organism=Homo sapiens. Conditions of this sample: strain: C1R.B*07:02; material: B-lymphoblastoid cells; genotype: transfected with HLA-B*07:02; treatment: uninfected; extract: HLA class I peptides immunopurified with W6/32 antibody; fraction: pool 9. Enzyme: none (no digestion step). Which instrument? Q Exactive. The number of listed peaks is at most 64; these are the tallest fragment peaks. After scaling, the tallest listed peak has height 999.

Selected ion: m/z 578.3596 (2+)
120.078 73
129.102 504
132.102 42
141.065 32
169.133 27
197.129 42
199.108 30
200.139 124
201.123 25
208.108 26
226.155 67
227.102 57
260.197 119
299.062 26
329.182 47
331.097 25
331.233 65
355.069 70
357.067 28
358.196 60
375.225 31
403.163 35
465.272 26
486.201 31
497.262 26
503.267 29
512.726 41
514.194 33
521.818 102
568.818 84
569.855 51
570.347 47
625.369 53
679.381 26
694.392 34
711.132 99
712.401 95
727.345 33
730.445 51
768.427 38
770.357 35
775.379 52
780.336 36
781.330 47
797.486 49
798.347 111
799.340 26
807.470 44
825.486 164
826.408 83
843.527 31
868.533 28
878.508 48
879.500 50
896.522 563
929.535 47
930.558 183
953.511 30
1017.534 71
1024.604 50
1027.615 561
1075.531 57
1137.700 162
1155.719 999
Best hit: KPSLAQSIAKI
Reliability: 99%
Chemical formula: C52H94N14O15
Calculated mass: 1154.7023 Da
Share of listed intensity explained: 39%
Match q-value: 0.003
Source protein: DNA topoisomerase 3-beta-1 (TOP3B, O95985)
Position in protein: 10-20
Species: Homo sapiens
Fragment ions:
120.078 73 n/a
129.102 504 n/a
132.102 42 y1
141.065 32 n/a
169.133 27 n/a
197.129 42 n/a
199.108 30 n/a
200.139 124 n/a
201.123 25 n/a
208.108 26 n/a
226.155 67 b2
227.102 57 n/a
260.197 119 y2
299.062 26 n/a
329.182 47 int QSI
331.097 25 n/a
331.233 65 y3
355.069 70 n/a
357.067 28 n/a
358.196 60 n/a
375.225 31 n/a
403.163 35 n/a
465.272 26 n/a
486.201 31 n/a
497.262 26 n/a
503.267 29 n/a
512.726 41 n/a
514.194 33 n/a
521.818 102 n/a
568.818 84 n/a
569.855 51 n/a
570.347 47 n/a
625.369 53 b6
679.381 26 n/a
694.392 34 b7-H2O
711.132 99 n/a
712.401 95 b7
727.345 33 n/a
730.445 51 y7
768.427 38 n/a
770.357 35 n/a
775.379 52 n/a
780.336 36 n/a
781.330 47 n/a
797.486 49 a8
798.347 111 n/a
799.340 26 n/a
807.470 44 b8-H2O
825.486 164 b8
826.408 83 n/a
843.527 31 y8
868.533 28 n/a
878.508 48 b9-H2O
879.500 50 b9-NH3
896.522 563 b9
929.535 47 n/a
930.558 183 y9
953.511 30 n/a
1017.534 71 n/a
1024.604 50 b10
1027.615 561 y10
1075.531 57 n/a
1137.700 162 n/a
1155.719 999 n/a